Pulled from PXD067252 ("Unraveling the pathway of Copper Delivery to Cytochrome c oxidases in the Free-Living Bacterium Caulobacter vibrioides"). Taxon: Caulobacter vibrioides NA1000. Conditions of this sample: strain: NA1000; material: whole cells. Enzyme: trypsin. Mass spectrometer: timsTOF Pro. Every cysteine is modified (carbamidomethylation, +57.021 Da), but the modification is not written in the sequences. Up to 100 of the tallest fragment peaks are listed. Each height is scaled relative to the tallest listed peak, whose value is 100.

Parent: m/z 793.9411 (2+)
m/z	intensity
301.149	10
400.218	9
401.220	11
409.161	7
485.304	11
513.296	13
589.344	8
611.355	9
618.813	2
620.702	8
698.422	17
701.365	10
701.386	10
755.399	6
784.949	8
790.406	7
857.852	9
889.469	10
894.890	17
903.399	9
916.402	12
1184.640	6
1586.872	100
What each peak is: 790.406 y_8 | 889.469 y_9 +V | 701.386 y_14++ | 301.149 b_3 +GKD | 400.218 b_4 +V | 513.296 b_5 +L | 698.422 b_7 +GK | 784.949 prec-H2O++ | 1586.872 prec
Top hit: GKDVLGKVDSPSGLSK (0.90)
PTMs: none | Elemental formula: C68H119N19O24 | Monoisotopic mass: 1585.8675 Da | Matched intensity: 59% | Backbone bonds with an ion: 6 of 15 | Protein match: Old yellow enzyme (OYE)-family NADH:flavin oxidoreductase (CCNA_02213, A0A0H3C8H7) | Taxon: Caulobacter vibrioides | Precursor neutral mass: 1585.868 Da | Order not shown by the fragments: G1-K2, G6-K7, D9-K16